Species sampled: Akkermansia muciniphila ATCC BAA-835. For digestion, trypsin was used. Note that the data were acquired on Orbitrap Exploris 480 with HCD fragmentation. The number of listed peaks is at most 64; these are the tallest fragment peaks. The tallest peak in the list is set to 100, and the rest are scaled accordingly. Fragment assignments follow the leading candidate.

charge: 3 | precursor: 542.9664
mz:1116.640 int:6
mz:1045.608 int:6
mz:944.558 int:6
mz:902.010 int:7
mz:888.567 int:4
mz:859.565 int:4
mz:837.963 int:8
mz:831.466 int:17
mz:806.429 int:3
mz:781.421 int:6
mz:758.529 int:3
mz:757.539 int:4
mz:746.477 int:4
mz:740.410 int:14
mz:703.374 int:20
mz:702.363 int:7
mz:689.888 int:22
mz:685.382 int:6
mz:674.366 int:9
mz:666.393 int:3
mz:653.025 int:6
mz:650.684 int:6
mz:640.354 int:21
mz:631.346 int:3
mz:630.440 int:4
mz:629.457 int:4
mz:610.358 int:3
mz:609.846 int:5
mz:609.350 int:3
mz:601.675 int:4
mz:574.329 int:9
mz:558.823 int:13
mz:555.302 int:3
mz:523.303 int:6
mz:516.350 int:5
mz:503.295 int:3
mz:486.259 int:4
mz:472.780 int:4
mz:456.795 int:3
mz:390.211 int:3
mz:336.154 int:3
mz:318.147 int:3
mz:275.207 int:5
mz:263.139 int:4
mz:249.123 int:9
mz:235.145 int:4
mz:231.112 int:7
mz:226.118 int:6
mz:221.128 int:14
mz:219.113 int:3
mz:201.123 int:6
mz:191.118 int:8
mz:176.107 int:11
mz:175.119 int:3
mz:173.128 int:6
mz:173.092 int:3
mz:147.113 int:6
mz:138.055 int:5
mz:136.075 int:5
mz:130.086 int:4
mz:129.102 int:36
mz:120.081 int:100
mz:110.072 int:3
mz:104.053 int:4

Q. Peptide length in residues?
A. Number of residues: 14.

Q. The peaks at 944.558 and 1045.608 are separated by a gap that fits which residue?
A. The interval measures 101.050 and matches threonine (T), residue mass 101.048.

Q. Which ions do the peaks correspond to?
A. 175.12 y1 +R | 390.21 y3 +QS | 503.30 y4 +L | 574.33 y5 +A | 703.37 y6 +E | 831.47 y7 +K | 944.56 y8 +L | 472.78 y8++ | 1045.61 y9 +T | 523.30 y9++ | 1116.64 y10 +A | 558.82 y10++ | 640.35 y11++ +Y | 689.89 y12++ +V | 740.41 y13++ +T | 249.12 b2 +FT | 631.35 y11-H2O++ | 231.11 b2-H2O | 674.37 b12-H2O++ | 221.13 a2 | 173.09 internal AT | 173.13 internal TV-CO | 201.12 internal TV | 235.15 internal VY-CO | 263.14 internal VY | 318.15 internal YAT-H2O | 336.15 internal YAT | 120.08 imm(F) | 136.08 imm(Y)

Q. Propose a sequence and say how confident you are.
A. FTVYATLKEALQSR (confident)

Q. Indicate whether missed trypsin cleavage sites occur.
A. 1; cleavage was missed after K8.

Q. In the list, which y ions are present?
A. y1, y3, y4, y5, y6, y7, y8, y9, y10, y11, y12 and y13.